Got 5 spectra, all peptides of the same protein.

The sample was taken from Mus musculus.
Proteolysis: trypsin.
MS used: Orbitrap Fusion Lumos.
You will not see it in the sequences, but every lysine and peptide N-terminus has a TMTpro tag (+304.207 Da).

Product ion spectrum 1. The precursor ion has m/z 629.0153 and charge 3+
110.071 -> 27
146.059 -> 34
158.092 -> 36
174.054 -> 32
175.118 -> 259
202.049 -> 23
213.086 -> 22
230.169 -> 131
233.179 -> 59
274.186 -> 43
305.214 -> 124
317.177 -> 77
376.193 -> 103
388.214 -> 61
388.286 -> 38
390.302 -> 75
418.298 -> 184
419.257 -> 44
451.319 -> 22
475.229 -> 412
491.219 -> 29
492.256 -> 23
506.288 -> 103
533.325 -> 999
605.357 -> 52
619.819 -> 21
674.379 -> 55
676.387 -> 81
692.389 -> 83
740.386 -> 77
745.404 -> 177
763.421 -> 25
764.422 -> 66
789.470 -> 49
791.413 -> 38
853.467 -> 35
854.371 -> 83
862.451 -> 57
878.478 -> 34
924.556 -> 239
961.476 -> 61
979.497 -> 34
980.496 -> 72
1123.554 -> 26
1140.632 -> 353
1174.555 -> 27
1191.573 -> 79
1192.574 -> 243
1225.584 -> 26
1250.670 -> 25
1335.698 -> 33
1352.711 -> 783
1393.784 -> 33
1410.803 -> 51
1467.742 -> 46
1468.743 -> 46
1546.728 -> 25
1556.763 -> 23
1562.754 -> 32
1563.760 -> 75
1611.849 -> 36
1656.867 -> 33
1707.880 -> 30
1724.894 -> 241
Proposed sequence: LDPDTDKW[Dioxidation]VR
Match probability: 90%
Fragment assignments: 158.092 = y(1)-NH3, 175.118 = y(1), 213.086 = int DP, 274.186 = y(2), 305.214 = whole tag, 390.302 = a(1), 418.298 = b(1), 475.229 = y(3)-NH3, 492.256 = y(3), 533.325 = b(2), 619.819 = y(7)-NH3++, 745.404 = b(4), 924.556 = y(4), 961.476 = b(6), 1140.632 = y(6), 1352.711 = y(8), 1393.784 = b(7), 1467.742 = y(9), 1468.743 = y(9) iso1, 1611.849 = b(8)

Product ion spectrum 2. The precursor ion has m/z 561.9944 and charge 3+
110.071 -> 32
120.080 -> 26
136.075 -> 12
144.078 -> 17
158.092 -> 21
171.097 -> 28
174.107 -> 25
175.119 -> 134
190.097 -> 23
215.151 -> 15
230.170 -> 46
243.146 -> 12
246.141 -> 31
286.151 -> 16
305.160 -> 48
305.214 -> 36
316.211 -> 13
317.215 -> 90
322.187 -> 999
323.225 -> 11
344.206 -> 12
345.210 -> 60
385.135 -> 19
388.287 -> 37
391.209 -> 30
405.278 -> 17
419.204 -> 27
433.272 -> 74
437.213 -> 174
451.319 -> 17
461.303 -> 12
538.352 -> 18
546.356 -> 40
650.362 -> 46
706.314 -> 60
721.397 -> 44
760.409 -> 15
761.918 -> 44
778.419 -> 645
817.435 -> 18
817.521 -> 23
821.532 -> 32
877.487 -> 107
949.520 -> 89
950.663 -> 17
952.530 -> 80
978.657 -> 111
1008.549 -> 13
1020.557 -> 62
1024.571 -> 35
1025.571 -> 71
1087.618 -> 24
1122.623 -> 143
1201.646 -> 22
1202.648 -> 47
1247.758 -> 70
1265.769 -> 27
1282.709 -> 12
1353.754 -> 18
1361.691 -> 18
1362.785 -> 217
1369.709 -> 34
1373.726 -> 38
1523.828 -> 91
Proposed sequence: QLKPGDN[Deamidated]FR
Match probability: 99%
Fragment assignments: 120.080 = imm. F, 158.092 = y(1)-NH3, 175.119 = y(1), 305.160 = y(2)-NH3, 305.214 = whole tag, 322.187 = y(2), 385.135 = int PGDN[Deamidated], 405.278 = a(1), 419.204 = y(3)-H2O, 433.272 = b(1), 437.213 = y(3), 546.356 = b(2), 706.314 = y(6), 950.663 = a(3), 978.657 = b(3), 1247.758 = b(6), 1362.785 = b(7)

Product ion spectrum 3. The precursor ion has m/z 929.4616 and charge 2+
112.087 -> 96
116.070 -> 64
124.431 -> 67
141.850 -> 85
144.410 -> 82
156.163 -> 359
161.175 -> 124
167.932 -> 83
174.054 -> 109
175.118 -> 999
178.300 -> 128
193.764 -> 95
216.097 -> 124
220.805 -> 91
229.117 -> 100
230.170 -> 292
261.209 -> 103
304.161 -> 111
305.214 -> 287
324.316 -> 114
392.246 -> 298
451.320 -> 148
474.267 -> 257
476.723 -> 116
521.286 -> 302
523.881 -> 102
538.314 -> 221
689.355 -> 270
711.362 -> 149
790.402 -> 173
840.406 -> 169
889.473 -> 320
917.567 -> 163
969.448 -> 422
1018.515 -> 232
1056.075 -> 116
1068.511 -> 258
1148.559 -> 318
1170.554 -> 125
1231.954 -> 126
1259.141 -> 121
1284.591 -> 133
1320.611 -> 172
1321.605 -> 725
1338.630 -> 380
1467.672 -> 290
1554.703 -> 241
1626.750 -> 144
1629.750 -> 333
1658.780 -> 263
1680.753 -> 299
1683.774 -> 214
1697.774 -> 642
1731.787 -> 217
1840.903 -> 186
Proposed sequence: SEW[Trp->Kynurenin]EEVTNTAVER
Match probability: 90%
Fragment assignments: 112.087 = imm. R-NH3, 175.118 = y(1), 304.161 = y(2), 305.214 = whole tag, 392.246 = b(1), 474.267 = y(4), 521.286 = b(2), 689.355 = y(6), 711.362 = b(3), 790.402 = y(7), 840.406 = b(4), 889.473 = y(8), 969.448 = b(5), 1018.515 = y(9), 1068.511 = b(6), 1320.611 = y(11)-NH3

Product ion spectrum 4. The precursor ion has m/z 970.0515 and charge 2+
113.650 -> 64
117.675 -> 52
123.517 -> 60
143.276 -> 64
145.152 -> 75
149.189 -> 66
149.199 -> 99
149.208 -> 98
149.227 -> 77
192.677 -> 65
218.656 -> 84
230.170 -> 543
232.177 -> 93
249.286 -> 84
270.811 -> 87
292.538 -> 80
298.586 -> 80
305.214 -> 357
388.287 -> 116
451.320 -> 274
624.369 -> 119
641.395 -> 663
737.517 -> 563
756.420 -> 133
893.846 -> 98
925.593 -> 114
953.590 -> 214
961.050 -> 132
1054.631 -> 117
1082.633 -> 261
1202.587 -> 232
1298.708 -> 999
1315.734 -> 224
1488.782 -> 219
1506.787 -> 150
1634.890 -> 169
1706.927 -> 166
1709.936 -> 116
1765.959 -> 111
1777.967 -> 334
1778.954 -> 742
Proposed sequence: KSEETDW[Trp->Kynurenin]K
Match probability: 90%
Fragment assignments: 305.214 = whole tag, 451.320 = y(1), 624.369 = y(2)-NH3, 641.395 = y(2), 737.517 = b(1), 756.420 = y(3), 925.593 = a(3), 953.590 = b(3), 961.050 = prec-H2O++, 1082.633 = b(4), 1202.587 = y(7), 1298.708 = b(6), 1488.782 = b(7)

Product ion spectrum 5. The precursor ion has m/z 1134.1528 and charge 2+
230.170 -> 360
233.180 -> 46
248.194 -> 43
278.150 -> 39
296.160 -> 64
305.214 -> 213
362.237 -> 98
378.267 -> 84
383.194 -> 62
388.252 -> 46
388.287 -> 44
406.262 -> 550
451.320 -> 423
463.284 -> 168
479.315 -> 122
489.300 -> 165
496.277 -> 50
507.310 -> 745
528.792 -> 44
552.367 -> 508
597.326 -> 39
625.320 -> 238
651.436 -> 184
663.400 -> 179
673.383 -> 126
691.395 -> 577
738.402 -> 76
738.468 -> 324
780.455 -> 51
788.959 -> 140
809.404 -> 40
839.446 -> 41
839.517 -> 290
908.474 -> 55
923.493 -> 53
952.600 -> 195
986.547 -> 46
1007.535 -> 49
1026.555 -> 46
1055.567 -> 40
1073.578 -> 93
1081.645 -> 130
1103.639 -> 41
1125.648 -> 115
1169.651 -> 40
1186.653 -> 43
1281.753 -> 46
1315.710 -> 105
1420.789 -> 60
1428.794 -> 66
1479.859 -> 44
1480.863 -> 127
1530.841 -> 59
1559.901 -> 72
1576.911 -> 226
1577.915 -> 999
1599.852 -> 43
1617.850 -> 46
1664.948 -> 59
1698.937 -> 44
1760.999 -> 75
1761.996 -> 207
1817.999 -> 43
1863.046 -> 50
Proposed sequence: TTPSPPTSLEITSVTK
Match probability: 99%
Fragment assignments: 278.150 = int PPT-H2O, 296.160 = int PPT, 305.214 = whole tag, 378.267 = a(1), 383.194 = int TPSP, 406.262 = b(1), 451.320 = y(1), 479.315 = a(2), 489.300 = b(2)-H2O, 496.277 = int PPTSL, 507.310 = b(2), 552.367 = y(2), 625.320 = int PPTSLE, 651.436 = y(3), 663.400 = a(4), 673.383 = b(4)-H2O, 691.395 = b(4), 738.468 = y(4), 788.959 = y(12)++, 839.517 = y(5), 952.600 = y(6), 986.547 = b(7), 1055.567 = b(8)-H2O, 1073.578 = b(8), 1081.645 = y(7), 1125.648 = prec-NH3++, 1281.753 = y(9), 1315.710 = b(10), 1428.794 = b(11), 1479.859 = y(11), 1576.911 = y(12), 1760.999 = y(14)

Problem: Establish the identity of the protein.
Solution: Titin (Ttn, A2ASS6).